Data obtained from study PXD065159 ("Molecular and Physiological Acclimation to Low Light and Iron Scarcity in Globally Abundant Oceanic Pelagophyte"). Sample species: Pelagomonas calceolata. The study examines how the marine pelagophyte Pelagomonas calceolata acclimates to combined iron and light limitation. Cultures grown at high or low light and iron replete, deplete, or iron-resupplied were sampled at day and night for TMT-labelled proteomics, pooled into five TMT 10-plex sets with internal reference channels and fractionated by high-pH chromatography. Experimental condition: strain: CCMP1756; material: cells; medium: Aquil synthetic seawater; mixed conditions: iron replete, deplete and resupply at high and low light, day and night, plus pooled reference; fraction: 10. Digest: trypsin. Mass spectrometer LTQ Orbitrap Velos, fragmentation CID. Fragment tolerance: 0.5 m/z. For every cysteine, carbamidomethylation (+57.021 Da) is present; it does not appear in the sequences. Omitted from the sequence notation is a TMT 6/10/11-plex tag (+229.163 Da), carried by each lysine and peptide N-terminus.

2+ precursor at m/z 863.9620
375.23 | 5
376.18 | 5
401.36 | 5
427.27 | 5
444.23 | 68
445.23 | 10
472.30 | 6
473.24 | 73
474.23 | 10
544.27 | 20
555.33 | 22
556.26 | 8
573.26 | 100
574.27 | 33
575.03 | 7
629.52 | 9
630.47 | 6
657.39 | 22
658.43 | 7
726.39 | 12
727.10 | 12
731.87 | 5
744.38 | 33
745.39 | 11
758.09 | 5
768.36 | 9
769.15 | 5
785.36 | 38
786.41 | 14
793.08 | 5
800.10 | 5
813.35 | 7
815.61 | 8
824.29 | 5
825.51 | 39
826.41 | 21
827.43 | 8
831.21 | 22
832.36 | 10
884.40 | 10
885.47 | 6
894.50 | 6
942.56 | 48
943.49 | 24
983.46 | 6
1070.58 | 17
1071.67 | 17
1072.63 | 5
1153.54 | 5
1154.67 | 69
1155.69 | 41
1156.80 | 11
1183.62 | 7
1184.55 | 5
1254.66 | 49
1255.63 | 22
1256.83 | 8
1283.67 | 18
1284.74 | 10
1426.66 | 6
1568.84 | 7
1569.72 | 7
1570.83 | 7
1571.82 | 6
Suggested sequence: AGDALSVVPDEPTAR
Match confidence: 99%
PTMs: only the fixed ones
Precursor mass error: -0.3 ppm
Matched intensity: 79%
Protein match: Translation initiation factor IF-2, chloroplastic (PECAL_3P20530, A0A8J2SKJ2)
Neutral mass: 1725.909 Da
Order taken from the database: G2-D3, P9-D10, P12-R15
Annotated peaks: {"y4-NH3": 427.27, "y4": 444.23, "b3": 473.24, "b3 isotope": 474.23, "b4": 544.27, "y5-H2O": 555.33, "y5": 573.26, "y5 isotope": 574.27, "b5": 657.39, "b5 isotope": 658.43, "b6-H2O": 726.39, "b6": 744.38, "b6 isotope": 745.39, "y7-NH3": 768.36, "y7": 785.36, "y7 isotope": 786.41, "b7-H2O": 825.51, "b7-H2O isotope": 826.41, "y8": 884.40, "y8 isotope": 885.47, "b8": 942.56, "b8 isotope": 943.49, "y9": 983.46, "y10": 1070.58, "b10": 1154.67, "b10 isotope": 1155.69, "y11": 1183.62, "y11 isotope": 1184.55, "y12": 1254.66, "y12 isotope": 1255.63, "b11": 1283.67, "b11 isotope": 1284.74, "y14": 1426.66}